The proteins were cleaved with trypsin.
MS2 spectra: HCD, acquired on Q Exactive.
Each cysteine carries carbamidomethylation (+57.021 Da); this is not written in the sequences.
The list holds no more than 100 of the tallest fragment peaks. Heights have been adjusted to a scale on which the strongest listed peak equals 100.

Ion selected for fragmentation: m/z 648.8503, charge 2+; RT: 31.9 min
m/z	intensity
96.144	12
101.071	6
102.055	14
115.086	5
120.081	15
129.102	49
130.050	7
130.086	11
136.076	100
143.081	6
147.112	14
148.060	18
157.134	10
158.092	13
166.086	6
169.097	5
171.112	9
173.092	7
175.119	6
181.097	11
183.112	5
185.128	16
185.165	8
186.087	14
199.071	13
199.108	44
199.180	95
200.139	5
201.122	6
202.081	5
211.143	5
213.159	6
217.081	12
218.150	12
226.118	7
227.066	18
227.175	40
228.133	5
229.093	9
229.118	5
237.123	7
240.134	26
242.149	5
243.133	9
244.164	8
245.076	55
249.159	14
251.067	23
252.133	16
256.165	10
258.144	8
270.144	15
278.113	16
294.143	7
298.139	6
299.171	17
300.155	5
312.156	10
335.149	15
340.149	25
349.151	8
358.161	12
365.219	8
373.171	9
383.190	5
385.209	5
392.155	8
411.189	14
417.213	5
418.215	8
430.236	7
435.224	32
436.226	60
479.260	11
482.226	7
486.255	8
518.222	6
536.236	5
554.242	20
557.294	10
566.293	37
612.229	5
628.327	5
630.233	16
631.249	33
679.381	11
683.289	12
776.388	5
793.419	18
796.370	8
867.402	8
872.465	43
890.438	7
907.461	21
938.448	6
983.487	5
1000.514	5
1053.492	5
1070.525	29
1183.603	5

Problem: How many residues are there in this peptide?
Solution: Residue count: 11.

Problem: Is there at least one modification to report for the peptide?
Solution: No, there is none to report.

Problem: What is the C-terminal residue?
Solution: K = lysine.

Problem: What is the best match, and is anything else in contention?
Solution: ILYNNISNFAK (confidence 0.99)

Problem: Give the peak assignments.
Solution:
| m/z | ion |
|---|---|
| 147.112 | y1 |
| 218.150 | y2 |
| 365.219 | y3 |
| 479.260 | y4 |
| 566.293 | y5 |
| 679.381 | y6 |
| 793.419 | y7 |
| 907.461 | y8 |
| 1070.525 | y9 |
| 1183.603 | y10 |
| 227.175 | b2 |
| 129.102 | y1-H2O |
| 130.086 | y1-NH3 |
| 200.139 | y2-H2O |
| 201.122 | y2-NH3 |
| 776.388 | y7-NH3 |
| 890.438 | y8-NH3 |
| 1053.492 | y9-NH3 |
| 199.180 | a2 |
| 349.151 | internal SNF |
| 392.155 | internal YNN |
| 120.081 | immonium F |
| 136.076 | immonium Y |

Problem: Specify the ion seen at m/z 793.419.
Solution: m/z 793.419 corresponds to y7, i.e. the last 7 residues (NISNFAK), charge 1+.

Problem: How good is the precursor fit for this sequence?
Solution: Expected m/z 648.8510; deviation -1.0 ppm.

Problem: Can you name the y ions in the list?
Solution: y1, y2, y3, y4, y5, y6, y7, y8, y9 and y10.

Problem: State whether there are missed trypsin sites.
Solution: No missed cleavages.